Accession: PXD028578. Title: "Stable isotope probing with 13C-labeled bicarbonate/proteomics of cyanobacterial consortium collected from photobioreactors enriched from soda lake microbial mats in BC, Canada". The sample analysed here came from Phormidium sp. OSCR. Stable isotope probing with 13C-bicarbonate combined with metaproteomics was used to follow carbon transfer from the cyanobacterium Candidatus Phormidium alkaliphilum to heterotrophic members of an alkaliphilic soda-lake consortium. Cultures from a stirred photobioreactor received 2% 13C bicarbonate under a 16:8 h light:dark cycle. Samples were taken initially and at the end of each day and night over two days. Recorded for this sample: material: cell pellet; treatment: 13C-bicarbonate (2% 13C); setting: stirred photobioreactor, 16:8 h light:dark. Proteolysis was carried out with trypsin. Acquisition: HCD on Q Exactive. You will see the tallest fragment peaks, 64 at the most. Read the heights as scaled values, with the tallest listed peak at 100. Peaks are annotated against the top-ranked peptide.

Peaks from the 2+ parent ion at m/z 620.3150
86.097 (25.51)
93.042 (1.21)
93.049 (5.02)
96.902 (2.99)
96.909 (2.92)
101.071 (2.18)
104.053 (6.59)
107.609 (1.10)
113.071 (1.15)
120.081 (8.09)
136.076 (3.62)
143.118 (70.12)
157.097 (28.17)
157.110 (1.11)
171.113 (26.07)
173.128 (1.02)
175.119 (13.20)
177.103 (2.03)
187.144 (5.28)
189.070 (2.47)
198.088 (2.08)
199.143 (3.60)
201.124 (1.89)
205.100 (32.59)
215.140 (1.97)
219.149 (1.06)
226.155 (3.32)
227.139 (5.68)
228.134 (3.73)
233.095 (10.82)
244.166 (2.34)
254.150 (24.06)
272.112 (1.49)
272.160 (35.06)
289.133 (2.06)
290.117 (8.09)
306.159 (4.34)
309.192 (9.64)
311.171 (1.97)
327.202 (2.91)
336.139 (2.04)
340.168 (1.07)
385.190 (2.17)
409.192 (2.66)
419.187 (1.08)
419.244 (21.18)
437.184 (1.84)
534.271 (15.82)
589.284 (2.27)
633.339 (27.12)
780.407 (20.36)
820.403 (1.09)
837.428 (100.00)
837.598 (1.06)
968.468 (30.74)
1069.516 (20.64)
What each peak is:
immonium L/I 86.097
immonium M 104.053
immonium F 120.081
a2 143.118
y1-H2O 157.110
b2 171.113
y1 175.119
int IT-CO 187.144
int MG 189.070
int TM-CO 205.100
int IT 215.140
int TM 233.095
a3 244.166
b3-H2O 254.150
b3 272.160
y2-NH3 289.133
int TMG 290.117
y2 306.159
int MGF 336.139
b4-H2O 385.190
y3 419.244
int TMGF 437.184
y4 534.271
b6-H2O 589.284
y5 633.339
y6 780.407
y7-NH3 820.403
y7 837.428
y8 968.468
y9 1069.516
Candidate: GITMGFVDLMR [very high]
Molecular formula: C54H90N14O15S2
Error: +0.2 ppm
Matched intensity: 85%
From protein: Ribulose bisphosphate carboxylase large chain (cbbL, K9VPY5)
Precursor neutral mass: 1238.615 Da
Stretches of unproven order: G1-I2